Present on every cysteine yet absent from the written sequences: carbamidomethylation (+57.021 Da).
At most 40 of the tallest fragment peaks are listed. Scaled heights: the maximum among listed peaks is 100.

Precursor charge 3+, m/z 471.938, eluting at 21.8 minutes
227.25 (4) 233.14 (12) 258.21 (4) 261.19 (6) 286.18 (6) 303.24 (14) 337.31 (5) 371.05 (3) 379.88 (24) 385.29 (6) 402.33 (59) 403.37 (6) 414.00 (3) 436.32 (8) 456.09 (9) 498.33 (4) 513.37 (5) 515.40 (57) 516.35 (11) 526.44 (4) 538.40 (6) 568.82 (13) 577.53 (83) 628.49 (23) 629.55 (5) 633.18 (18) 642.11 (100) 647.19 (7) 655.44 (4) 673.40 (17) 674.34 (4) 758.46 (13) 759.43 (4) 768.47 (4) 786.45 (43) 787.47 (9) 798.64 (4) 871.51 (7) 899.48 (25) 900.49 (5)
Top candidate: MEQRAGLLIVQR (prob. 99%)
Formula: C60H108N20O17S
Calculated mass: 1412.7922 Da
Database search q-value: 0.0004
Precursor neutral mass: 1412.792 Da
Order not fixed by the main ion series: R4-A5, Q11-R12
Peak annotations: 642.11 [y11++], 577.53 [y10++], 402.33 [y3], 515.40 [y4], 786.45 [b7], 899.48 [b8], 628.49 [y5], 633.18 [y11-H2O++], 673.40 [b6], 303.24 [y2], 758.46 [a7], 233.14 [a2], 516.35 [y4 iso1], 787.47 [b7 iso1], 403.37 [y3 iso1], 286.18 [y2-NH3], 261.19 [b2], 900.49 [b8 iso1], 629.55 [y5 iso1], 513.37 [y9++], 337.31 [b6++], 258.21 [y4++], 768.47 [b7-H2O], 655.44 [b6-H2O], 798.64 [y7], 674.34 [b6 iso1]

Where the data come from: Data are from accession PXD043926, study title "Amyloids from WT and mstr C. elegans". The biological source of the sample is Caenorhabditis elegans. The sample: strain: N2; genotype: wild type; material: whole worms; time: young adult; extract: amyloid enrichment (water-recovered, NaCl-precipitated insoluble fraction). The protein sample was treated with trypsin for digestion. Instrument used: Orbitrap Fusion Lumos. Fragmentation used: HCD. Fragment m/z values are accurate only to about 0.5.